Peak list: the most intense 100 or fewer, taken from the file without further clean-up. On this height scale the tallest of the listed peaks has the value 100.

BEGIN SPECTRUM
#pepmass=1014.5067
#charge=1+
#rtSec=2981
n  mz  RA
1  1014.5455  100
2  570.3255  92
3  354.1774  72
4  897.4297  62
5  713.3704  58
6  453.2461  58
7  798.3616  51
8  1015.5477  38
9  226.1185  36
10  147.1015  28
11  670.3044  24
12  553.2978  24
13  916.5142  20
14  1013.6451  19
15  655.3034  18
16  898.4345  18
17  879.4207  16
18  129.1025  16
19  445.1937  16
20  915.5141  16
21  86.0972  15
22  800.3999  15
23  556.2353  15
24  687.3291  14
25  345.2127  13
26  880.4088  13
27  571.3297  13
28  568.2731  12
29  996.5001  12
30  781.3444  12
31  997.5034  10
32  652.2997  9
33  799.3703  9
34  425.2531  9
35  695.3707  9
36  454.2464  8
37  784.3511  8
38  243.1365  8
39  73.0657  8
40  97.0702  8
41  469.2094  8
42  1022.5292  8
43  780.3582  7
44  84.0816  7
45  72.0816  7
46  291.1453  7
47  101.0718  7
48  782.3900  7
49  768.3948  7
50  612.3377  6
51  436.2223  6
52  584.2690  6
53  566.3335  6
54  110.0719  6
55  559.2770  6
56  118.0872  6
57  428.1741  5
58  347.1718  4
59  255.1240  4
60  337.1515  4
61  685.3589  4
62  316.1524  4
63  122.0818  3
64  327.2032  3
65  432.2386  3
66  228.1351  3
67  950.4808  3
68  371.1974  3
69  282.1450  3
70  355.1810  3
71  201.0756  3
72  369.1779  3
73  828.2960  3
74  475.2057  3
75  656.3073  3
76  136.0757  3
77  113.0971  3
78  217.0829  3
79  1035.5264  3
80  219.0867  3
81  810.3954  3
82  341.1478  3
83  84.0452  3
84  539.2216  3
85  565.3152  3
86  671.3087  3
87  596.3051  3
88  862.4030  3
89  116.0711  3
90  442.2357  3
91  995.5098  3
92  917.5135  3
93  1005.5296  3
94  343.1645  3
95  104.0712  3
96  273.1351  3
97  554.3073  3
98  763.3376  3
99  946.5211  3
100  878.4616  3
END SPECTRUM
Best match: LESDPQQVV
Reliability: 0.99
Not ruled out: none close
PTMs: none | Protein: Coatomer subunit zeta-1 (COPZ1, P61923) | Residues: 135-143 | Taxon: Homo sapiens | Residues the ladder does not order: L1-E2, P5-Q6
Assigned peaks: 570.3255 -> y5, 354.1774 -> int(PQQ), 897.4297 -> b8, 453.2461 -> int(PQQV), 798.3616 -> b7, 670.3044 -> b6, 553.2978 -> y5-NH3, 898.4345 -> b8 13C, 879.4207 -> b8-H2O, 445.1937 -> b4, 86.0972 -> L/I immonium, 345.2127 -> y3, 880.4088 -> b8-NH3, 571.3297 -> y5 13C, 996.5001 -> precursor-H2O, 781.3444 -> b7-NH3, 997.5034 -> precursor-H2O 13C, 652.2997 -> b6-H2O, 799.3703 -> b7 13C, 454.2464 -> int(PQQV) 13C, 243.1365 -> b2, 780.3582 -> b7-H2O, 72.0816 -> V immonium, 101.0718 -> Q immonium, 118.0872 -> y1, 685.3589 -> y6, 327.2032 -> y3-H2O, 355.1810 -> int(PQQ) 13C, 341.1478 -> int(DPQ), 84.0452 -> E-H2O immonium, 671.3087 -> b6 13C

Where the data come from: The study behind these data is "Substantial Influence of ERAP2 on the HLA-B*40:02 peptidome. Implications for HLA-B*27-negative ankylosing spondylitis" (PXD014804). Sample species: Homo sapiens. Conditions of this sample: strain: HMy2.C1R transfected with HLA-B*40:02; material: B lymphoblastoid cells; extract: HLA class I-bound peptides (W6/32 immunoaffinity, acid elution). Protease treatment was omitted before the peptides were measured. The mass spectrometer used was Q Exactive, with HCD as the fragmentation method.